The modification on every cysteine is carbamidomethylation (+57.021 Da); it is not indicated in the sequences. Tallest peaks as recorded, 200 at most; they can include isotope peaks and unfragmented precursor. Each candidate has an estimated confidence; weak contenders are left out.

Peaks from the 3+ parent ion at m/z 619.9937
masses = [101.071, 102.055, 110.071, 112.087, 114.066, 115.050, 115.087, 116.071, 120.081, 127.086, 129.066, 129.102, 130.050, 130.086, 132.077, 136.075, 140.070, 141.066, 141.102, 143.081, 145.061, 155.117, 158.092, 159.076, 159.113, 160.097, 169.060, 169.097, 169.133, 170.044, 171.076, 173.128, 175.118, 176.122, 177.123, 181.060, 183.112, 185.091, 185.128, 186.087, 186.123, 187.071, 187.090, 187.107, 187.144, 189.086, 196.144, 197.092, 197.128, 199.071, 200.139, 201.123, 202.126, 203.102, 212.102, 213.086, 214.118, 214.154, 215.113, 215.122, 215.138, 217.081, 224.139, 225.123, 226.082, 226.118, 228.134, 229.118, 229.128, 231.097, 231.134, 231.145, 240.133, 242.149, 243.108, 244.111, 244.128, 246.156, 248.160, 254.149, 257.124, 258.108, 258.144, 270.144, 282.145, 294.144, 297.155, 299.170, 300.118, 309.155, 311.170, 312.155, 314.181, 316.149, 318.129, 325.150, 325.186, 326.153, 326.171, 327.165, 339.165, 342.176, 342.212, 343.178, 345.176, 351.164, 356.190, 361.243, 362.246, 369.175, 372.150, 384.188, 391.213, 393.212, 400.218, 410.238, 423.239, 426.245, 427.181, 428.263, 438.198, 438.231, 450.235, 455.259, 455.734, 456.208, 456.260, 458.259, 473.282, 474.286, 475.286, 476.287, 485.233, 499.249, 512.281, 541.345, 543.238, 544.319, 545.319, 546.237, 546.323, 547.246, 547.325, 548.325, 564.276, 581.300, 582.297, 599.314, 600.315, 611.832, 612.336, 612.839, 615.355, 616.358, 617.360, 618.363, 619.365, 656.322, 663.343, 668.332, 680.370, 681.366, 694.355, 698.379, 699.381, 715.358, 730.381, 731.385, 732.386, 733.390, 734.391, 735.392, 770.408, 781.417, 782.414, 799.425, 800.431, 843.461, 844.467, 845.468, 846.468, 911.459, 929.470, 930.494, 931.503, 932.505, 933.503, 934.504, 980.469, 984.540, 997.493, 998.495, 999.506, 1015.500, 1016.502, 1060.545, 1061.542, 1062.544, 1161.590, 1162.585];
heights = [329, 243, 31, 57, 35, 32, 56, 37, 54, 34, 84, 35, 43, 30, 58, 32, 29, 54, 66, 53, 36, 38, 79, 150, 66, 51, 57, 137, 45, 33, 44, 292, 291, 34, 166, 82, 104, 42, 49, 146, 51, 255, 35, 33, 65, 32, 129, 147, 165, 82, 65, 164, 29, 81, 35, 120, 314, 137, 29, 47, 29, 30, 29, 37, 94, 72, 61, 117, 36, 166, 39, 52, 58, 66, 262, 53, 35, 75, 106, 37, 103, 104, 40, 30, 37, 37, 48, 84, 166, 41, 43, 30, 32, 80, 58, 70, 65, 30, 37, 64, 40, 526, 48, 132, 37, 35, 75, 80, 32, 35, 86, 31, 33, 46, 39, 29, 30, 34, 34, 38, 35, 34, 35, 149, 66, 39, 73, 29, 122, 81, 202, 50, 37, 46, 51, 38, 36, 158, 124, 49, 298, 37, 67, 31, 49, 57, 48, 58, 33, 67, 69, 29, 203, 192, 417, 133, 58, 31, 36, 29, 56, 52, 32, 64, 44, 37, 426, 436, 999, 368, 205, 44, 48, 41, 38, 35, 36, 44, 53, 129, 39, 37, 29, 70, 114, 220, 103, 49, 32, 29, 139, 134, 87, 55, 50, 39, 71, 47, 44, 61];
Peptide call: VNQIGSVTESIDAANLAR, 0.99
PTMs: none
Mass error: +0.0 ppm
Explained intensity: 34%
Bond coverage: 15 of 17
Neutral mass: 1856.959 Da
Ions assigned: 175.118 (y1+), 246.156 (y2+), 473.282 (y4+), 544.319 (y5+), 615.355 (y6+), 730.381 (y7+), 843.461 (y8+), 930.494 (y9+), 214.118 (b2+), 342.176 (b3+), 455.259 (b4+), 512.281 (b5+), 599.314 (b6+), 698.379 (b7+), 799.425 (b8+), 1015.500 (b10+), 158.092 (y1-NH3+), 229.128 (y2-NH3+), 342.212 (y3-NH3+), 197.092 (b2-NH3+), 325.150 (b3-NH3+), 438.231 (b4-NH3+), 581.300 (b6-H2O+), 680.370 (b7-H2O+), 781.417 (b8-H2O+), 997.493 (b10-H2O+), 186.123 (a2+), 314.181 (a3+), 226.118 (internal GSV-H2O), 240.133 (internal IGS-H2O), 244.128 (internal GSV), 257.124 (internal AAN), 258.108 (internal DAA), 258.144 (internal IGS), 299.170 (internal QIG), 300.118 (internal TES-H2O), 316.149 (internal SID), 318.129 (internal TES), 345.176 (internal GSVT), 356.190 (internal NQI), 372.150 (internal DAAN), 101.071 (imm Q), 102.055 (imm E), 112.087 (imm R-NH3), 176.122 (y1+ isotope), 215.122 (b2+ isotope), 326.153 (b3-NH3+ isotope), 343.178 (b3+ isotope), 456.260 (b4+ isotope), 474.286 (y4+ isotope), 600.315 (b6+ isotope), 699.381 (b7+ isotope), 782.414 (b8-H2O+ isotope), 800.431 (b8+ isotope), 998.495 (b10-H2O+ isotope), 999.506 (b10-H2O+ 2nd isotope), 1016.502 (b10+ isotope)

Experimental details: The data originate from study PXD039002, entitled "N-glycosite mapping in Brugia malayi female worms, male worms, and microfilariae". The sample was sourced from Brugia malayi. Recorded for this sample: material: whole worms; time: adult male; treatment: PNGase F deglycosylation in 18O water; extract: total tryptic peptides (no enrichment). The peptides result from digestion with trypsin. Note that the instrument was Q Exactive.